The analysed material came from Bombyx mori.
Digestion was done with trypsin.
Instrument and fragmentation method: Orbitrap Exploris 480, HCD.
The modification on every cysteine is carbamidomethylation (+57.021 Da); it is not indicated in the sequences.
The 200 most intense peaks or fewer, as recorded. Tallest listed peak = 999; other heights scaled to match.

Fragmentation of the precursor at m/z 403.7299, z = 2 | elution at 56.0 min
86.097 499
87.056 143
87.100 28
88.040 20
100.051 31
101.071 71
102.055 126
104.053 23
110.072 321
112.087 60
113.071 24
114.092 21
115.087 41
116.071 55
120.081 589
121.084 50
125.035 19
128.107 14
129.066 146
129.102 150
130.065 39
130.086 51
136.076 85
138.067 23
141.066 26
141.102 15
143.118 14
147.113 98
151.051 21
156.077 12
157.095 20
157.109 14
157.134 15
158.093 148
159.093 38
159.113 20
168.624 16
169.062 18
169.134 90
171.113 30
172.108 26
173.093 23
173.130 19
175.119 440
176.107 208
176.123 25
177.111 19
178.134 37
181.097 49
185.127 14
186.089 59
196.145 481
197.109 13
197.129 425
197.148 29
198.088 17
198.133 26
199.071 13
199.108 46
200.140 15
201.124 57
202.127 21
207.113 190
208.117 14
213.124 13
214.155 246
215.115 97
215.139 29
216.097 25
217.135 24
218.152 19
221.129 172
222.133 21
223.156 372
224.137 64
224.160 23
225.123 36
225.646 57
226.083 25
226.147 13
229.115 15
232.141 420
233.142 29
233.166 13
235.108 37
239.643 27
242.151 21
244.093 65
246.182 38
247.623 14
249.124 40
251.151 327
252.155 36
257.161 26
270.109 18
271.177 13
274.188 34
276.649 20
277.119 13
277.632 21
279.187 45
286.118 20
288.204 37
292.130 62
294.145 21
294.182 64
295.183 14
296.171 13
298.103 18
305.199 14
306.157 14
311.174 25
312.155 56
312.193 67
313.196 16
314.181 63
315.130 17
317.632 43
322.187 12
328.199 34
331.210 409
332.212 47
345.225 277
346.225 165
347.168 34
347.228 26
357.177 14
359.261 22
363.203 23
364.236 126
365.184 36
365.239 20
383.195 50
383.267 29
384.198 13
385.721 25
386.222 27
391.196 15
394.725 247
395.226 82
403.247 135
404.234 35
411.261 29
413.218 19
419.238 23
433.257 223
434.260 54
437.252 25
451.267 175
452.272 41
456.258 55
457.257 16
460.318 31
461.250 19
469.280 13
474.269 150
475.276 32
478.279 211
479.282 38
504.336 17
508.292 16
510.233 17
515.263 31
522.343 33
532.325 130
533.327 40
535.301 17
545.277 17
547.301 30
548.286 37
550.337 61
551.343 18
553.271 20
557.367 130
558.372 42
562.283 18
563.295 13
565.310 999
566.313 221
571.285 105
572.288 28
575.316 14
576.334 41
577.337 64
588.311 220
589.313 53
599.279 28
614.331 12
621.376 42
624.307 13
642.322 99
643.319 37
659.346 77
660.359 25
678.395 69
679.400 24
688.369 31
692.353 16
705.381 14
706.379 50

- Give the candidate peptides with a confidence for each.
  QISFGVR
Confidence: 0.99
Runners-up: none found

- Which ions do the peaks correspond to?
  86.097  immonium L/I
87.100  immonium L/I M+1
101.071  a1
112.087  immonium R-17
120.081  immonium F
121.084  immonium F M+1
157.109  y1-18
158.093  y1-17
175.119  y1
176.123  y1 M+1
214.155  a2
224.137  b2-18
225.123  b2-17
239.643  y4^2+
242.151  b2
257.161  y2-17
274.188  y2
292.130  int. SFG
311.174  b3-18
312.155  b3-17
313.196  y3-18
314.181  y3-17
331.210  y3
332.212  y3 M+1
391.196  int. SFGV
394.725  precursor-18^2+
395.226  precursor-18^2+ M+1
461.250  y4-17
478.279  y4
479.282  y4 M+1
515.263  b5-18
547.301  y5-18
548.286  y5-17
565.310  y5
566.313  y5 M+1
614.331  b6-18
678.395  y6
679.400  y6 M+1
Likely co-fragmented peptide: HIISVANEIGR, charge 3, m/z 403.56; its peaks: y2 232.141, b2 251.151, y3 345.225, b3 364.236, b4 451.267, y4 474.269, b5 550.337, y5 588.311, b6 621.376, y6 659.346